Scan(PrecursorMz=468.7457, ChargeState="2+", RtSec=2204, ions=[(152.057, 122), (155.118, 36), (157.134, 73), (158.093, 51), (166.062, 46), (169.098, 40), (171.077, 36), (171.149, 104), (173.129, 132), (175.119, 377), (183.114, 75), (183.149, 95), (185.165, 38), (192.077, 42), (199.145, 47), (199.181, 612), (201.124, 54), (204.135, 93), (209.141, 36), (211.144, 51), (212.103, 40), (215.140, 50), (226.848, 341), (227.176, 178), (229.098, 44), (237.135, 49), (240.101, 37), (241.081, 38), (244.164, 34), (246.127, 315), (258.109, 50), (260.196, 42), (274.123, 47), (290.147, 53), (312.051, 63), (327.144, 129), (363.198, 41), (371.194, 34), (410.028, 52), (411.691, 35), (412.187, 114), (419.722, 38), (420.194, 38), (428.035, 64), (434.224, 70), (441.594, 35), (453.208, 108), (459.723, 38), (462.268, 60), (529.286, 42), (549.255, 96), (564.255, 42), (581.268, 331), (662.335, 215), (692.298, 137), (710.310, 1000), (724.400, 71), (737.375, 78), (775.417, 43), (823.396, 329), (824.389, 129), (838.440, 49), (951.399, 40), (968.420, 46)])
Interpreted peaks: {"y1-NH3": 158.093, "y1": 175.119, "a2": 199.181, "b2": 227.176, "int(EQ)": 258.109, "y2": 290.147, "int(LEQ)": 371.194, "y3": 453.208, "y4": 581.268, "y5-H2O": 692.298, "y5": 710.310, "y6": 823.396}
Proposed sequence: LLEQYDR (confident)
PTMs: none
Calculated monoisotopic mass: 935.4712 Da
Explained intensity: 46%
Cleavages seen: 6 of 6
Organism: Escherichia coli
Peptide ends: one end was not made by the enzyme
Residues whose order the peaks leave open: none

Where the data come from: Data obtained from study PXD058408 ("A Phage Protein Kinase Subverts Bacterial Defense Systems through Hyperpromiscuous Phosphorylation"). The sample analysed here came from Escherichia coli. The sample: material: cells. The peptides result from digestion with trypsin. Fragmentation = HCD.